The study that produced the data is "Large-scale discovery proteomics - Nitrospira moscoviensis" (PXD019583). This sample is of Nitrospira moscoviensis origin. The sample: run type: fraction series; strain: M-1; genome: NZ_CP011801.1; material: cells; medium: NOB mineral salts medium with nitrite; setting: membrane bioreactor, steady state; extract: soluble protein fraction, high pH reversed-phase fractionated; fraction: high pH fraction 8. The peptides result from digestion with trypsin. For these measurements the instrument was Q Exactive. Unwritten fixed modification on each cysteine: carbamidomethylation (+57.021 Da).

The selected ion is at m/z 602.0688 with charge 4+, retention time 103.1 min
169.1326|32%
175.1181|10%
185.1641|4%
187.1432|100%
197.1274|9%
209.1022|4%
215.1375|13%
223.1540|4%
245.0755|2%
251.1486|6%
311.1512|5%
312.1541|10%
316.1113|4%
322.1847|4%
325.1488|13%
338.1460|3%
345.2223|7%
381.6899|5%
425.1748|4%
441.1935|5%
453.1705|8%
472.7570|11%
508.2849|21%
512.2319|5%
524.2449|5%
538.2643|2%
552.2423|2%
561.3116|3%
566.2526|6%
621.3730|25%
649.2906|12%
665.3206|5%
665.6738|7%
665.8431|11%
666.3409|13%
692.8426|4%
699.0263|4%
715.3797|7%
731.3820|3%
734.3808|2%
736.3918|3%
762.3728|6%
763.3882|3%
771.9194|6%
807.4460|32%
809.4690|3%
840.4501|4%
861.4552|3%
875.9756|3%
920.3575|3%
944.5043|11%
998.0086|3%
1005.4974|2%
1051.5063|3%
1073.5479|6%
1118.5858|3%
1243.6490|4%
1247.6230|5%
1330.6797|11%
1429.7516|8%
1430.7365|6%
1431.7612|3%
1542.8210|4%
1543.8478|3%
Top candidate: TLPVDEAHLVSGLEHWLYGLR
Est. probability: 99%
Calculated monoisotopic mass: 2404.2539 Da; Bonds covered: 15 of 20; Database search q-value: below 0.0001; Neutral mass: 2404.246 Da
Assigned peaks: 175.1181 is y1, 187.1432 is a2, 197.1274 is b2-H2O, 209.1022 is int(AH), 215.1375 is b2, 223.1540 is int(HL-CO), 245.0755 is int(DE), 251.1486 is int(HL), 312.1541 is int(PVD), 316.1113 is int(DEA), 322.1847 is int(AHL), 338.1460 is int(EAH), 345.2223 is y3, 441.1935 is int(PVDE), 453.1705 is int(DEAH), 472.7570 is y7++, 508.2849 is y4, 512.2319 is int(PVDEA), 621.3730 is y5, 649.2906 is int(PVDEAH), 665.6738 is y17+++, 665.8431 is y11++, 666.3409 is y11++ isotope, 715.3797 is y12++, 731.3820 is b14++, 771.9194 is y13++, 807.4460 is y6, 840.4501 is y14++, 875.9756 is y15++, 944.5043 is y7, 998.0086 is y17++, 1073.5479 is y8, 1243.6490 is y10, 1330.6797 is y11, 1429.7516 is y12, 1542.8210 is y13